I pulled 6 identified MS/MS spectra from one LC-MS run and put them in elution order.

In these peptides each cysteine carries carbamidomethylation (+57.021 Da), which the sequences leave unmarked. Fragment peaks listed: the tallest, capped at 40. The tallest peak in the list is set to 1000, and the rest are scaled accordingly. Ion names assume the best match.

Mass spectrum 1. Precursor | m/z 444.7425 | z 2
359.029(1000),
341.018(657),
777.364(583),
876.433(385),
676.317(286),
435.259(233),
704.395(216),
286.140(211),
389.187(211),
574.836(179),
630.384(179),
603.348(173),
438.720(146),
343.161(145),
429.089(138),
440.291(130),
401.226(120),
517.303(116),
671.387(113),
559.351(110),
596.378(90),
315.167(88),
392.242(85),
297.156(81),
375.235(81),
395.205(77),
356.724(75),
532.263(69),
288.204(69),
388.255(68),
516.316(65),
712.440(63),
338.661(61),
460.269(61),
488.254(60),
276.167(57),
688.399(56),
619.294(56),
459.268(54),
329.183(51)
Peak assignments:
- 286.140: b_3
- 288.204: y_2
- 401.226: y_7++
- 516.316: y_4
- 603.348: y_5
- 704.395: y_6
Leading candidate: SPTSVELR
How sure: strong, 90%
Alternative assignments: none found
Chemical formula: C37H65N11O14
Calculated mass: 887.4712 Da
Precursor mass error: -0.9 ppm
Matched intensity: 13%
Bond coverage: 5 of 7
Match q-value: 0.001
Observed mass: 887.470 Da
Stretches of unproven order: V5-E6, L7-R8
Likely interfering peptide: LGDAVVTGSHYGR, charge 3, m/z 444.56; its peaks: y_3 395.205, y_4 532.263, y_5 619.294, y_6 676.317, y_7 777.364, y_8 876.433

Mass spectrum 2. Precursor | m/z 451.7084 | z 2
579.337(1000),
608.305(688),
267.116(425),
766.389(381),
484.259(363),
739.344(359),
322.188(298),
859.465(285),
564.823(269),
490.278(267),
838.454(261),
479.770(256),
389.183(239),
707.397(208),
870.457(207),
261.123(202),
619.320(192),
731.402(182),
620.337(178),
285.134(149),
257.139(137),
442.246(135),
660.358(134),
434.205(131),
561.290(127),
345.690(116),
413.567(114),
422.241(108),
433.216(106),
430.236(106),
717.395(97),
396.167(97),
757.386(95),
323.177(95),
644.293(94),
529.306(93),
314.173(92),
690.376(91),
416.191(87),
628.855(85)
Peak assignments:
- 267.116: a_2
- 422.241: y_4
- 608.305: y_6
- 739.344: y_7
Leading candidate: YMGEGFAK
How sure: strong, 90%
Alternative assignments: none found
Chemical formula: C41H59N9O12S
Calculated mass: 901.4004 Da
Precursor mass error: +2.1 ppm
Matched intensity: 18%
Bond coverage: 3 of 7
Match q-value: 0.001
Observed mass: 901.402 Da
Stretches of unproven order: G3-E4, G5-K8

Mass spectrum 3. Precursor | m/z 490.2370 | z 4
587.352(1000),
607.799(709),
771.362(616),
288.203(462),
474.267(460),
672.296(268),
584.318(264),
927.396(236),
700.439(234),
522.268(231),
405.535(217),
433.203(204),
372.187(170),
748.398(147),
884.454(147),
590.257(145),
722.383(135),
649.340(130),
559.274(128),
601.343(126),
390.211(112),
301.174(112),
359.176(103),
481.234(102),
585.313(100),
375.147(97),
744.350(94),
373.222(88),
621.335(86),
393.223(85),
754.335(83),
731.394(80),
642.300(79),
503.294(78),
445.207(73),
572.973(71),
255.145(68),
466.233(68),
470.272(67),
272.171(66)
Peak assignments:
- 255.145: b_5-H2O++
- 288.203: y_2
- 405.535: y_9+++
- 466.233: y_7++
- 470.272: b_4
- 559.274: y_8++
- 584.318: b_6
- 607.799: y_9++
- 744.350: b_7
Leading candidate: LRAEGGCPWDREQDLR
How sure: strong, 90%
Alternative assignments: none found
Chemical formula: C81H128N28O27S
Calculated mass: 1956.9224 Da
Precursor mass error: -1.8 ppm
Matched intensity: 27%
Bond coverage: 6 of 15
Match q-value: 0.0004
Observed mass: 1956.919 Da
Stretches of unproven order: L1-E4, D10-D14, L15-R16

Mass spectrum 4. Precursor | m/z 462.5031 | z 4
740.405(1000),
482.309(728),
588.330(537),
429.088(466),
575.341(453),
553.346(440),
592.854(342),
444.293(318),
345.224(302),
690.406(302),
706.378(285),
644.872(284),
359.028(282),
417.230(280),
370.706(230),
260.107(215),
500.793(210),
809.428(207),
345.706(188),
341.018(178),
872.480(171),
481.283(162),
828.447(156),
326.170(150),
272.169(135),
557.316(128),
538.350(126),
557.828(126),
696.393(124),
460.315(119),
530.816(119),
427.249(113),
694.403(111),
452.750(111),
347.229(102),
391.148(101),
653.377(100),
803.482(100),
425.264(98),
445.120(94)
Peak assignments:
- 347.229: y_3
- 460.315: y_4
- 575.341: y_5
- 694.403: b_7-H2O
- 706.378: y_6
Leading candidate: MKKPAVGSVGWMDLTVK
How sure: strong, 90%
Alternative assignments: none found
Chemical formula: C83H139N21O22S2
Calculated mass: 1845.9845 Da
Precursor mass error: -0.7 ppm
Matched intensity: 11%
Bond coverage: 4 of 16
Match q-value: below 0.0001
Observed mass: 1845.983 Da
Stretches of unproven order: M1-W11, T15-K17

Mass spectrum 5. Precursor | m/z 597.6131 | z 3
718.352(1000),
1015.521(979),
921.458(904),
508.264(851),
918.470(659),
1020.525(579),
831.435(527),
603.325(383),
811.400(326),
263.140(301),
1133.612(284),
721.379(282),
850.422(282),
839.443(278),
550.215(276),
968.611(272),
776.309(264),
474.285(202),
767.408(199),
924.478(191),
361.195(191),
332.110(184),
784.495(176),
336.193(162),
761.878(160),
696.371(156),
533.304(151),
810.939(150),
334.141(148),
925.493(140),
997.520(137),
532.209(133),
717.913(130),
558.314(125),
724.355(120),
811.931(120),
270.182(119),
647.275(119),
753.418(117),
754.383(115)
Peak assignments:
- 332.110: int. DES
- 334.141: b_3
- 361.195: y_2
- 474.285: y_3
- 508.264: y_8++
- 532.209: b_5-H2O
- 550.215: b_5
- 603.325: y_4
- 718.352: y_5
- 776.309: b_7
- 831.435: y_6
- 918.470: y_7
- 997.520: y_8-H2O
- 1015.521: y_8
Leading candidate: FADESPEPSLDELWR
How sure: very strong, 99%
Alternative assignments: none found
Chemical formula: C80H115N19O28
Calculated mass: 1789.8159 Da
Precursor mass error: +0.9 ppm
Matched intensity: 50%
Bond coverage: 9 of 14
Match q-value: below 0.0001
Observed mass: 1789.817 Da
Stretches of unproven order: F1-D3, E4-S5, P6-E7, W14-R15
Likely interfering peptide: VAVNSGMLVAEYFHVR, charge 3, m/z 597.97; its peaks: b_3 270.182, y_4 558.314, y_5 721.379, y_6 850.422, y_7 921.458, y_8 1020.525, y_9 1133.612

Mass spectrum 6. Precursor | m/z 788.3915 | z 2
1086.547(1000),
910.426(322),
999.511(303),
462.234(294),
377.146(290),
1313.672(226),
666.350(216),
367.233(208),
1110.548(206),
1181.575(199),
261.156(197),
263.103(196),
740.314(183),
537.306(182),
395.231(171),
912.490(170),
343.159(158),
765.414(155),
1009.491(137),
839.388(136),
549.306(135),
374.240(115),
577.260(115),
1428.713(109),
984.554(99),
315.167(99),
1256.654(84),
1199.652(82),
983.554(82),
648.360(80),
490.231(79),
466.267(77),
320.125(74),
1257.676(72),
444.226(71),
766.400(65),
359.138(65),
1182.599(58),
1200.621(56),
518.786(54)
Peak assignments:
- 261.156: y_2
- 263.103: b_2
- 315.167: int. GGIS
- 320.125: b_3
- 343.159: int. DGGI
- 359.138: b_4-H2O
- 374.240: y_3
- 377.146: b_4
- 462.234: a_5
- 490.231: b_5
- 537.306: y_4
- 577.260: b_6
- 666.350: y_5
- 765.414: y_6
- 910.426: b_9
- 912.490: y_7
- 999.511: y_8
- 1086.547: y_9
- 1182.599: y_10-NH3
- 1199.652: y_10
- 1256.654: y_11
- 1313.672: y_12
- 1428.713: y_13
Leading candidate: FDGGISSFVEYLNK
How sure: very strong, 99%
Alternative assignments: none found
Chemical formula: C73H106N16O23
Calculated mass: 1574.7617 Da
Precursor mass error: +4.3 ppm
Matched intensity: 69%
Bond coverage: 12 of 13
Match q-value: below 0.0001
Observed mass: 1574.768 Da
Stretches of unproven order: N13-K14

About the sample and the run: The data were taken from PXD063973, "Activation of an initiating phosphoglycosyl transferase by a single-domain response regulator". Source organism: Myxococcus xanthus DK 1622. Conditions of this sample: strain: DK1622 background; material: cells. The peptides result from digestion with trypsin. For these measurements the instrument was Orbitrap Exploris 480 and fragmentation was done by HCD.